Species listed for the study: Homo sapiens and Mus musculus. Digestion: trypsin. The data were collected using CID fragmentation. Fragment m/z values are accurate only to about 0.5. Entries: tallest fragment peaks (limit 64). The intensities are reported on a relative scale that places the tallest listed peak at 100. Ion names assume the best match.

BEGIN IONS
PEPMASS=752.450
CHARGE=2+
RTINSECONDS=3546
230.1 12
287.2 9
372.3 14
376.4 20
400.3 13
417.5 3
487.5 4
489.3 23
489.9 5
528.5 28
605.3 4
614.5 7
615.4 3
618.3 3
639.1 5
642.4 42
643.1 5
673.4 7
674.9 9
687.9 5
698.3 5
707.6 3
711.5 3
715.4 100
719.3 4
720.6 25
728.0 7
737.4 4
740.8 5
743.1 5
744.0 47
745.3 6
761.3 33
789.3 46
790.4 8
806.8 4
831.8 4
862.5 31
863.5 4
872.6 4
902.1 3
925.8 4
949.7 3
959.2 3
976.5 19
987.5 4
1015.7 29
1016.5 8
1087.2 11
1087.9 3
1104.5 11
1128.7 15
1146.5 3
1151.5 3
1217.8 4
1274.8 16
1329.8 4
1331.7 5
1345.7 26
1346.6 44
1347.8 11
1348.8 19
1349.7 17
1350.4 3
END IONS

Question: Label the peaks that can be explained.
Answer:
376.4	y1 +K(+229.16)
489.3	y2 +L
618.3	y3 +E
715.4	y4 +P
862.5	y5 +F
976.5	y6 +N
1104.5	y7 +Q
1217.8	y8 +L
287.2	b1 +(+229.16)-G
400.3	b2 +L
528.5	b3 +Q
642.4	b4 +N
789.3	b5 +F
1015.7	b7 +PE
1128.7	b8 +L
372.3	a2
987.5	a7
790.4	b5 13C
863.5	y5 13C

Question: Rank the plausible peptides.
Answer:
  (+229.16)-GLQNFPELK(+229.16) [very strong]

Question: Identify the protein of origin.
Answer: Uroporphyrinogen decarboxylase (Urod, P70697, Mus musculus), residues 7 to 15.

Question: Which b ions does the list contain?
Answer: b1, b2, b3, b4, b5, b7 and b8.